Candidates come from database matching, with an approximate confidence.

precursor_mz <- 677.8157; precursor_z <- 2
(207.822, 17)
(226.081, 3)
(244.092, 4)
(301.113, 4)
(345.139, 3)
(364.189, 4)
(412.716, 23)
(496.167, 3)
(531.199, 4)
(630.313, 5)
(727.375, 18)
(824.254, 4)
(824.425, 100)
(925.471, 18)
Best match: ADNETPPPSEAAR - probable, 90%
Chemical formula: C55H87N17O23
Monoisotopic mass: 1353.6161 Da
Share of listed intensity explained: 88%
Bonds covered: 5 of 12
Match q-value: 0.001
Source protein: Uncharacterized protein (RAM_00205, A0A9R0NQ32)
Position in protein: 53-65
Precursor neutral mass: 1353.617 Da
Termini: one end was not made by the enzyme
Order taken from the database: A1-N3, P8-R13
Annotated peaks: 824.43 [y8], 412.72 [y8^2], 727.38 [y7], 925.47 [y9], 630.31 [y6], 364.19 [y7^2], 531.20 [b5], 244.09 [internal NE], 301.11 [b3], 345.14 [internal NET], 226.08 [internal NE-18]

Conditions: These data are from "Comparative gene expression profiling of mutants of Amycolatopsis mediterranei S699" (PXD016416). Taxonomy: Amycolatopsis mediterranei S699. Recorded for this sample: material: cells. Digest: trypsin. MS/MS acquired on Q Exactive.